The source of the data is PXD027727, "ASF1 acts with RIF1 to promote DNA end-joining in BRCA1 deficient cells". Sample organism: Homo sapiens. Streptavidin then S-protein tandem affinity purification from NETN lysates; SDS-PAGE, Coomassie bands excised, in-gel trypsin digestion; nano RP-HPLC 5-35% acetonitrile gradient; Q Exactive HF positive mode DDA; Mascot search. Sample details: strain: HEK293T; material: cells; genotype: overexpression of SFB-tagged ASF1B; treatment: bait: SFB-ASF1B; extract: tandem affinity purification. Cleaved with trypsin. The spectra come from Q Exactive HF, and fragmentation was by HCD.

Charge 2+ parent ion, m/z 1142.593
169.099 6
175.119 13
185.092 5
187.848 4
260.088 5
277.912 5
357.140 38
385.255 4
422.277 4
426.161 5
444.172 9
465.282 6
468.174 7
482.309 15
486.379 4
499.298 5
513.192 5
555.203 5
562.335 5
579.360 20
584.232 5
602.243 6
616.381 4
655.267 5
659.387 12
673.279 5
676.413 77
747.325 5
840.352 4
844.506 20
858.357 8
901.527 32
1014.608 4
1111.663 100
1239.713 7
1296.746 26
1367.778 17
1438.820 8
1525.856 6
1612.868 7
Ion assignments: {"175.119": "y1", "385.255": "y3", "482.309": "y4", "579.360": "y5", "676.413": "y6", "844.506": "y8", "901.527": "y9", "1014.608": "y10", "1111.663": "y11", "1239.713": "y12", "1296.746": "y13", "1367.778": "y14", "1438.820": "y15", "1525.856": "y16", "1612.868": "y17", "465.282": "y4-NH3", "562.335": "y5-NH3", "659.387": "y6-NH3", "169.099": "b2-H2O", "185.092": "internal PS", "260.088": "internal SGD", "357.140": "internal PSGD", "444.172": "internal PSGDS"}
Leading candidate: VSEPSGDSSAAGQPLGPAPPPPIR, 99%
Formula: C99H158N28O34
Calculated monoisotopic mass: 2283.1495 Da
Backbone bonds with an ion: 15 of 23
Source protein: Tonsoku-like protein (TONSL, Q96HA7)
Organism: Homo sapiens
Precursor neutral mass: 2283.171 Da
Residues the ladder does not order: V1-D7, P17-A18, P22-I23